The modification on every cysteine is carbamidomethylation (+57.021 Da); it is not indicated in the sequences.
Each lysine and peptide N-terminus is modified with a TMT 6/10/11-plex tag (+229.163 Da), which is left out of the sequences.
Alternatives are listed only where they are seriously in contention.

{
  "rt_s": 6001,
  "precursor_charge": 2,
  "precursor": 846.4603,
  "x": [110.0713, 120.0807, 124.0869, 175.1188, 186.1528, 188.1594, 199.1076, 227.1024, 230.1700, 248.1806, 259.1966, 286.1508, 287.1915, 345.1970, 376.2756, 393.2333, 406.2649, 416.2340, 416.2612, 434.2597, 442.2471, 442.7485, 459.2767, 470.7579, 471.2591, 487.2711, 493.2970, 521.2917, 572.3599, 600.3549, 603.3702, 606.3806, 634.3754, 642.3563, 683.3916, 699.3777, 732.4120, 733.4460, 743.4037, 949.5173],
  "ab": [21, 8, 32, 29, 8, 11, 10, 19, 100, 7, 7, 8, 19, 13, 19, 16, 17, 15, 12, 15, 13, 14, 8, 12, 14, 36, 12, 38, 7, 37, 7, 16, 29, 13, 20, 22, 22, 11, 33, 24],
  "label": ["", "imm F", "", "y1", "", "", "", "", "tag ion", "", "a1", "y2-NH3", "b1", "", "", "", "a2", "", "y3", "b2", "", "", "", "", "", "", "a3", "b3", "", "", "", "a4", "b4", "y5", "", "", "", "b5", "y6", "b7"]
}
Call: GFSIVTDTPELQR (99%)
Formula: C72[13C]4H123N18[15N]O24
Calculated mass: 1690.9093 Da
Mass error: -1.9 ppm
Share of listed intensity explained: 51%
Backbone bonds with an ion: 9 of 12
From protein: LIM zinc-binding domain-containing Nebulette (Nebl, Q9DC07)
Protein positions: 97-109
Organism: Mus musculus
Measured neutral mass: 1690.906 Da
Residues the ladder does not order: T6-D7, P9-E10, L11-Q12

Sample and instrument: The material is from Mus musculus. The study asks how loss of the kinases NDR1 and NDR2 in neurons affects brain proteostasis, endocytosis and autophagy. Hippocampi from five neuron-specific Ndr1/2 double knockout mice and five control littermates at postnatal day 20 were TMT 10-plex labelled and analysed for total proteome and phosphoproteome. Only two runs are deposited: one high-pH fraction of the total proteome acquired with two fragmentation methods. Sample details: strain: C57BL/6J background; material: hippocampus; time: postnatal day 20; extract: total proteome (phospho-enrichment flow-through), high-pH reversed-phase fraction; tmt mix: 5 control and 5 Ndr1/2 double knockout hippocampi; fraction: high-pH fraction 4. Digested with trypsin. How were the spectra acquired? On Orbitrap Eclipse, using HCD.